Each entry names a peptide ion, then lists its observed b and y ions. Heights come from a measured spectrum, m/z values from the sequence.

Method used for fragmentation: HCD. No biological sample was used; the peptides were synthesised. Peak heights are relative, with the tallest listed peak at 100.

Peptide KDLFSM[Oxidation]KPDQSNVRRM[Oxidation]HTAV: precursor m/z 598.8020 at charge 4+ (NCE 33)
```
118.086 (3%) (y1)
189.123 (2%) (y2)
244.127 (13%) (y6^3)
244.129 (13%) (b2)
290.171 (1%) (y3)
357.213 (6%) (b3)
427.230 (2%) (y4)
477.237 (1%) (y12^3)
482.252 (1%) (b8^2)
504.282 (5%) (b4)
509.588 (23%) (y13^3)
539.766 (3%) (b9^2)
552.286 (5%) (y14^3)
591.314 (7%) (b5)
593.809 (3%) (y10^2)
601.298 (4%) (y15^3)
630.309 (11%) (y16^3)
657.838 (25%) (y11^2)
679.332 (14%) (y17^3)
701.679 (2%) (b17^3)
715.352 (12%) (y12^2)
717.026 (11%) (y18^3)
735.362 (4%) (b18^3)
738.349 (4%) (b6)
755.369 (27%) (y19^3)
763.878 (100%) (y13^2)
827.926 (6%) (y14^2)
866.444 (2%) (b7)
901.443 (2%) (y15^2)
944.959 (4%) (y16^2)
1018.494 (2%) (y17^2)
```

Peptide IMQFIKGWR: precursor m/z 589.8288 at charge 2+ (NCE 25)
```
175.119 (10%) (y1)
245.132 (21%) (b2)
373.190 (34%) (b3)
418.220 (51%) (y3)
467.767 (80%) (y7^2)
520.259 (22%) (b4)
533.287 (100%) (y8^2)
546.315 (35%) (y4)
633.343 (10%) (b5)
659.399 (29%) (y5)
761.438 (13%) (b6)
806.467 (68%) (y6)
934.526 (74%) (y7)
1004.539 (7%) (b8)
1065.566 (9%) (y8)
```

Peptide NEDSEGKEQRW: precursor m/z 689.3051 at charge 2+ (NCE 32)
```
205.097 (4%) (y1)
244.093 (61%) (b2)
359.120 (30%) (b3)
361.198 (17%) (y2)
373.701 (3%) (y5^2)
402.212 (13%) (y6^2)
446.152 (13%) (b4)
466.733 (7%) (y7^2)
489.257 (52%) (y3)
510.249 (43%) (y8^2)
567.762 (67%) (y9^2)
575.194 (5%) (b5)
587.260 (21%) (b10^2)
618.299 (69%) (y4)
632.284 (35%) (y10^2)
746.394 (21%) (y5)
760.311 (4%) (b7)
803.416 (100%) (y6)
889.353 (11%) (b8)
932.458 (38%) (y7)
1017.412 (3%) (b9)
1019.490 (63%) (y8)
1134.517 (78%) (y9)
1263.560 (4%) (y10)
```

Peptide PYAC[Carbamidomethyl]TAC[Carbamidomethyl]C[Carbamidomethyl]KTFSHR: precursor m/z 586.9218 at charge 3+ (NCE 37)
```
175.119 (100%) (y1)
261.123 (52%) (b2)
312.178 (26%) (y2)
332.160 (18%) (b3)
399.210 (38%) (y3)
546.278 (65%) (y4)
548.245 (26%) (y8^2)
583.763 (14%) (y9^2)
634.287 (26%) (y10^2)
647.326 (99%) (y5)
714.302 (32%) (y11^2)
749.821 (37%) (y12^2)
775.421 (39%) (y6)
935.452 (60%) (y7)
1095.482 (56%) (y8)
1166.519 (33%) (y9)
1267.567 (24%) (y10)
1427.598 (12%) (y11)
```

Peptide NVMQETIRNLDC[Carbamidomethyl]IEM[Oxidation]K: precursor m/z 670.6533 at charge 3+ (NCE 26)
```
147.113 (2%) (y1)
214.119 (18%) (b2)
294.148 (3%) (y2)
345.159 (4%) (b3)
423.191 (1%) (y3)
597.784 (3%) (y9^2)
602.260 (1%) (b5)
654.326 (1%) (y10^2)
696.305 (4%) (y5)
704.850 (5%) (y11^2)
769.371 (15%) (y12^2)
811.332 (3%) (y6)
833.400 (25%) (y13^2)
898.921 (100%) (y14^2)
948.455 (2%) (y15^2)
```

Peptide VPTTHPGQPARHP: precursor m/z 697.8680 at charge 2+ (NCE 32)
```
116.071 (4%) (y1)
197.128 (7%) (b2)
253.130 (5%) (y2)
298.176 (2%) (b3)
399.224 (5%) (b4)
430.230 (5%) (y8^2)
498.760 (13%) (y9^2)
536.283 (21%) (b5)
549.284 (5%) (y10^2)
571.807 (7%) (b11^2)
577.320 (18%) (y5)
599.807 (18%) (y11^2)
640.336 (31%) (b12^2)
648.334 (39%) (y12^2)
762.401 (15%) (y7)
818.416 (6%) (b8)
859.453 (100%) (y8)
996.512 (13%) (y9)
1097.560 (6%) (y10)
1142.607 (4%) (b11)
1198.608 (9%) (y11)
```

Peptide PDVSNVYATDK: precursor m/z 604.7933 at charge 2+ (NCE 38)
```
147.113 (27%) (y1)
213.087 (100%) (b2)
262.140 (19%) (y2)
312.155 (16%) (b3)
363.187 (26%) (y3)
399.187 (6%) (b4)
434.225 (29%) (y4)
513.230 (6%) (b5)
597.288 (33%) (y5)
612.299 (8%) (b6)
696.356 (10%) (y6)
775.362 (3%) (b7)
810.399 (7%) (y7)
897.431 (16%) (y8)
996.500 (8%) (y9)
1111.527 (12%) (y10)
```

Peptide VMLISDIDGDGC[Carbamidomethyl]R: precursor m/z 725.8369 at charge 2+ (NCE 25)
```
175.119 (1%) (y1)
231.116 (45%) (b2)
344.200 (54%) (b3)
392.171 (9%) (y3)
457.284 (13%) (b4)
544.316 (2%) (b5)
554.240 (1%) (y10^2)
564.219 (12%) (y5)
610.782 (16%) (y11^2)
659.343 (7%) (b6)
676.303 (6%) (y12^2)
679.246 (29%) (y6)
772.427 (4%) (b7)
792.331 (18%) (y7)
907.357 (23%) (y8)
994.389 (100%) (y9)
1107.474 (44%) (y10)
1220.558 (27%) (y11)
1351.598 (2%) (y12)
```

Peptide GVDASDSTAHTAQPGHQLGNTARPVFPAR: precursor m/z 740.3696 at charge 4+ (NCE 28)
```
157.097 (40%) (b2)
175.119 (12%) (y1)
272.124 (63%) (b3)
343.161 (12%) (b4)
430.193 (5%) (b5)
476.269 (2%) (y13^3)
490.277 (1%) (y4)
521.955 (12%) (y14^3)
545.220 (2%) (b6)
564.817 (2%) (y10^2)
573.313 (30%) (y16^3)
593.328 (10%) (y11^2)
632.252 (2%) (b7)
649.870 (23%) (y12^2)
673.361 (19%) (y19^3)
686.398 (8%) (y6)
698.310 (2%) (b15^2)
713.899 (35%) (y13^2)
719.047 (32%) (y20^3)
742.726 (17%) (y21^3)
766.840 (2%) (b16^2)
776.409 (14%) (y22^3)
782.429 (9%) (y14^2)
805.419 (32%) (y23^3)
810.940 (11%) (y15^2)
830.869 (3%) (b17^2)
843.762 (36%) (y24^3)
859.466 (98%) (y16^2)
872.772 (67%) (y25^3)
896.451 (31%) (y26^3)
923.495 (16%) (y17^2)
928.786 (20%) (b28^3)
934.794 (100%) (y27^3)
941.396 (3%) (b10)
959.014 (25%) (y18^2)
1009.538 (20%) (y19^2)
1058.986 (2%) (b22^2)
1078.067 (12%) (y20^2)
1241.539 (9%) (b13)
```

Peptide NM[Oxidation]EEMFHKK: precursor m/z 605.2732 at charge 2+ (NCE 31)
```
147.113 (40%) (y1)
262.086 (56%) (b2)
275.208 (31%) (y2)
412.267 (14%) (y3)
548.252 (27%) (y8^2)
559.335 (16%) (y4)
690.376 (33%) (y5)
819.418 (35%) (y6)
948.461 (100%) (y7)
```